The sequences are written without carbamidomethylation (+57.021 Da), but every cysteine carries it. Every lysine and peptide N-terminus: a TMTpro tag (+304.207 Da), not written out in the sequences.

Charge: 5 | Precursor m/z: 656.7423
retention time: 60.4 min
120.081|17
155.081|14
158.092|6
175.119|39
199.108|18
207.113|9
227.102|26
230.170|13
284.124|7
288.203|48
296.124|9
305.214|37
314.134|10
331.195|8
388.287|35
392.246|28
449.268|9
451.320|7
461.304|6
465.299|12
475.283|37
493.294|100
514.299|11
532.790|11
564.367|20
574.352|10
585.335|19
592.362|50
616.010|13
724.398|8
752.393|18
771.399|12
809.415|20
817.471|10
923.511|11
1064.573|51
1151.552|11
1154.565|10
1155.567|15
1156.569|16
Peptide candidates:
1. STVCGPESFTPDHKPLM[Oxidation]GEAPELR | probable
Modifications: oxidation on M17
Molecular formula: C130[13C]14H229N33[15N]4O45S2
Calculated monoisotopic mass: 3278.6561 Da
Precursor mass error: +5.8 ppm
Cleavages seen: 10 of 23
Source protein: Sarcosine dehydrogenase, mitochondrial (Sardh, Q64380)
Measured neutral mass: 3278.675 Da
Order taken from the database: P6-M17, G18-E19, P21-E22
Fragment matches: b2 (493.294), y10-CH4SO (1064.573), b3 (592.362), y2 (288.203), y1 (175.119), b2-H2O (475.283), cleaved tag (305.214), b1 (392.246), PE internal (227.102), a3 (564.367), b5 (809.415), y5 (585.335), TP internal (199.108), b4 (752.393), imm. F (120.081), GP internal (155.081), a2 (465.299), y7 (771.399), y4 (514.299), PES internal (314.134), b3-H2O (574.352), PES-H2O internal (296.124), a4 (724.398), GPE internal (284.124), y1-NH3 (158.092)

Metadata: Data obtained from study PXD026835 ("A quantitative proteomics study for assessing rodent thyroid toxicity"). Organism: Rattus norvegicus. Sample details: strain: Wistar (RjHan:WI), male; material: liver; fraction: 2. Digestion: trypsin. Spectra were recorded on Q Exactive HF using HCD fragmentation.